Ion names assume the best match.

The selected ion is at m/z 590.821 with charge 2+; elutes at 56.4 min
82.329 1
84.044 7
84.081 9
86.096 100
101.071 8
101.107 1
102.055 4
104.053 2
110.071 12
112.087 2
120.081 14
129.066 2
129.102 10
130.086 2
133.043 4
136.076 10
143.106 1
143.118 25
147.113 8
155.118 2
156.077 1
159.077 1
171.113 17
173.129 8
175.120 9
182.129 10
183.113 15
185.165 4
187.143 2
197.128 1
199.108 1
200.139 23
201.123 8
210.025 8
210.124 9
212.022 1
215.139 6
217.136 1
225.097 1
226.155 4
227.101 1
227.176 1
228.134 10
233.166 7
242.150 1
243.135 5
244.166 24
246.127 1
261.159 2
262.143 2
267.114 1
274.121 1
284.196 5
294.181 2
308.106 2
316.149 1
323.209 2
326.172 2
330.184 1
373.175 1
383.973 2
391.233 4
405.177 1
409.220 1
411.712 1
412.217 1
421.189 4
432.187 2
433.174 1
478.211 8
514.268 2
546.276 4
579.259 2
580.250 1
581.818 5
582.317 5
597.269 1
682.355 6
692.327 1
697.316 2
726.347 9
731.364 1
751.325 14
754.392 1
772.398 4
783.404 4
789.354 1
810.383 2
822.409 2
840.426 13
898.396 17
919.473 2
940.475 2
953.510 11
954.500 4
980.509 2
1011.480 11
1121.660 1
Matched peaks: y1 +K at 147.11, y2 +P at 244.17, y3 +F at 391.23, y6 +GSF at 682.36, y7 +T at 783.40, y8 +G at 840.43, y9 +I at 953.51, b2 +QV at 228.13, y1-18 at 129.10, y1-17 at 130.09, y2-18 at 226.16, y8-18 at 822.41, y8-18^2 at 411.71, b2-18 at 210.12, b3-18 at 323.21, b8-18 at 772.40, b9-18 at 919.47, a1 at 101.07, a2 at 200.14, precursor-18^2 at 581.82, IG-28 internal at 143.12, GT internal at 159.08, IG internal at 171.11, imm. Q-17 at 84.04, imm. K-17 at 84.08, imm. L/I at 86.10, imm. K at 101.11, imm. F at 120.08, y8-18^2 iso1 at 412.22, precursor-18^2 iso1 at 582.32
Putative IDs: {"QVIGTGSFFPK": "99%"}
Modified residues: none; Theoretical neutral mass: 1179.6288 Da; Explained intensity: 57%; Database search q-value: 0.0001; Taxon: Homo sapiens; Observed mass: 1179.627 Da

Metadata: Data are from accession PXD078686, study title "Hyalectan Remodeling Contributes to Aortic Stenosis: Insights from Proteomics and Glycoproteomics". The biological source of the sample is Homo sapiens. Human aortic valve leaflets from heart transplant donors (controls) and from patients with calcific aortic valve disease, the latter split into noncalcified and calcified regions, were profiled by extracellular matrix proteomics to study hyalectan remodelling. This dataset holds the guanidine hydrochloride (core matrisome) extracts. Conditions of this sample: material: aortic valve leaflet; extract: 4 M guanidine hydrochloride extract (core matrisome), deglycosylated. enzyme=trypsin. Fragmentation by HCD; spectra measured on Q Exactive HF.